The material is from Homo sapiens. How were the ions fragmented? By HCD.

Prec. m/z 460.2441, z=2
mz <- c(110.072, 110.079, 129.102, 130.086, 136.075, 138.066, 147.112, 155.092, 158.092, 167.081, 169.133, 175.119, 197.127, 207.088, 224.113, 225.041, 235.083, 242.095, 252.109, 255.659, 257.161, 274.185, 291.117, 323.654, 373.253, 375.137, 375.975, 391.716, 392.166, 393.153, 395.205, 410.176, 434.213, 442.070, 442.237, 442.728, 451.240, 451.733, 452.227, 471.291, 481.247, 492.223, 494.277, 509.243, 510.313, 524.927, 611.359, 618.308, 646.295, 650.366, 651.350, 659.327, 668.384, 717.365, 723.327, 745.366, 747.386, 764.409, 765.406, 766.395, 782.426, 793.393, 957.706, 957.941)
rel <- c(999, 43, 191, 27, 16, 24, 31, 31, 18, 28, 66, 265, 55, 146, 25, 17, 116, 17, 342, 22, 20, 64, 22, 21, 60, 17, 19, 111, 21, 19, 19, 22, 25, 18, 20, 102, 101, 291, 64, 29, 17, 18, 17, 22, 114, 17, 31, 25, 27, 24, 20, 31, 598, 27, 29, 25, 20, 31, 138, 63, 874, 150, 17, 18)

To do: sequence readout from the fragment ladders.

The 2+ precursor ion, m/z 460.2441, has neutral mass 918.474 Da.

y ladder (C-terminus first), start = water + proton (19.018):
y1 175.119: +156.101 = R
y2 274.185: +99.066 = V
y3 373.253: +99.068 = V
y4 510.313: +137.060 = H
y5 611.359: +101.046 = T
y6 668.384: +57.025 = G
y7 782.426: +114.042 = N
The whole peptide (MH+) lies 137.05 above the last y ion, matching H

b series | from N-terminus | start H+ (1.007):
b2 252.109: +251.102 = a gap, perhaps H + N
b4 410.176: +158.067 = a gap, perhaps A + S, or G + T
b6 646.295: +236.119 = a gap, perhaps H + V
b7 745.366: +99.071 = V
The gap from the last b ion to the whole peptide (MH+, less water) is 156.10, which corresponds to R

This spectrum was matched to HNGTHVVR, which has a computed mass of 918.478 Da.

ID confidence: 0.90
Assigned peaks:
110.072  imm H
782.426  y7
668.384  y6
252.109  b2
451.733  p-NH3^2
175.119  y1
765.406  y7-NH3
235.083  b2-NH3
510.313  y4
391.716  y7^2
451.240  p-H2O^2
274.185  y2
373.253  y3
611.359  y5
764.409  y7-H2O
646.295  b6
618.308  a6
224.113  a2
745.366  b7
650.366  y6-H2O
410.176  b4
255.659  y4^2
291.117  b3-H2O
392.166  b4-H2O
323.654  b6^2
257.161  y2-NH3
651.350  y6-NH3
393.153  b4-NH3
158.092  y1-NH3